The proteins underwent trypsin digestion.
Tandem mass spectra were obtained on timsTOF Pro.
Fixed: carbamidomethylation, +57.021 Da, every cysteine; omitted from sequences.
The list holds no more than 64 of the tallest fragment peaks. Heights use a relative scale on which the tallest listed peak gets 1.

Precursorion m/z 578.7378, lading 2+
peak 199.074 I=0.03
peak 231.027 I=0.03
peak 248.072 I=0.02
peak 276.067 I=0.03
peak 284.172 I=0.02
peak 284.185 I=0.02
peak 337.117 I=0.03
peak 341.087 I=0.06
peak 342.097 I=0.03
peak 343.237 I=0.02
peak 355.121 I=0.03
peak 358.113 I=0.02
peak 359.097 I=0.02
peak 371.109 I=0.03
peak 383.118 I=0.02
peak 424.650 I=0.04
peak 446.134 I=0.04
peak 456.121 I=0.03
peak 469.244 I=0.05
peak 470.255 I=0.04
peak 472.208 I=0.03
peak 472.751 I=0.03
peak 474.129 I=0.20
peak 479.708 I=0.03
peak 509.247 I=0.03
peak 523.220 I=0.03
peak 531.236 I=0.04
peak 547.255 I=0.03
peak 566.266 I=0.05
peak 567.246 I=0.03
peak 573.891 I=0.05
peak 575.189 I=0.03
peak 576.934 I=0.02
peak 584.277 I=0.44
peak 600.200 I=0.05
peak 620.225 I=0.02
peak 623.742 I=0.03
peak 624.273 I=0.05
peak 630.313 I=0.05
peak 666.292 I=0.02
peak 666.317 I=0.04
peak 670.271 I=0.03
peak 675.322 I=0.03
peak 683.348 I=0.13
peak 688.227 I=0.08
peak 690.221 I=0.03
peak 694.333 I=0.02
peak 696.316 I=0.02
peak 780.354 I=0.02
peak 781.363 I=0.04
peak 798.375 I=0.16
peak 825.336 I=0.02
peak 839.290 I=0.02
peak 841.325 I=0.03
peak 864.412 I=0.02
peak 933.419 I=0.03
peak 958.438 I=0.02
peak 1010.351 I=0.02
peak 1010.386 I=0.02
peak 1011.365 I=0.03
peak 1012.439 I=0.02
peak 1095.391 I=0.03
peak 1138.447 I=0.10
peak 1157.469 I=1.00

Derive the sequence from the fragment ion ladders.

The precursor has m/z 578.7378 and charge 2+, which gives a neutral mass of 1155.461 Da.

Beginning at water plus a proton (19.018), read the y ions from the C-terminus:
y2 284.172: +265.154 = a gap (could be H + K, in either order)
y4 469.244: +185.072 = a gap (could be A + N, or G + Q, in either order)
y5 584.277: +115.033 = D
y6 683.348: +99.071 = V
y7 798.375: +115.027 = D
Interval from the last y ion to the full peptide (MH+): 358.09 = a gap that this step does not resolve

Starting from a proton (1.007), the b series reads from the N-terminus:
b? 199.074: +198.067 = a gap that this step does not resolve
b? 359.097: +160.023 = C(+57.02)
b? 474.129: +115.032 = D
b? 688.227: +214.098 = a gap (could be D + V, in either order)
b? 1010.351: +322.124 = a gap that this step does not resolve
From the end of the b ladder to the whole peptide (MH+, less water): 128.11 = K

Between the cleavages of b 1010.351 and y 284.172, by the precursor mass: 137.05 = H

What the steps support is [198.067]CDVD[185.072]HK; they leave the rest open.

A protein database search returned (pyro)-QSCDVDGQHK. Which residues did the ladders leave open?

- (pyro)-QS: calculated 198.064, observed 198.067
- GQ: calculated 185.080, observed 185.072
The whole peptide comes to 1155.461 Da, against 1155.461 measured.

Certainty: 0.99
Fragment ions:
284.172,y2+
469.244,y4+
584.277,y5+
683.348,y6+
798.375,y7+
479.708,y8++
523.220,y9++
199.074,b2+
359.097,b3+
474.129,b4+
688.227,b6+
1010.351,b9+
566.266,y5-H2O+
567.246,y5-NH3+
666.317,y6-NH3+
780.354,y7-H2O+
341.087,b3-H2O+
456.121,b4-H2O+
446.134,a4+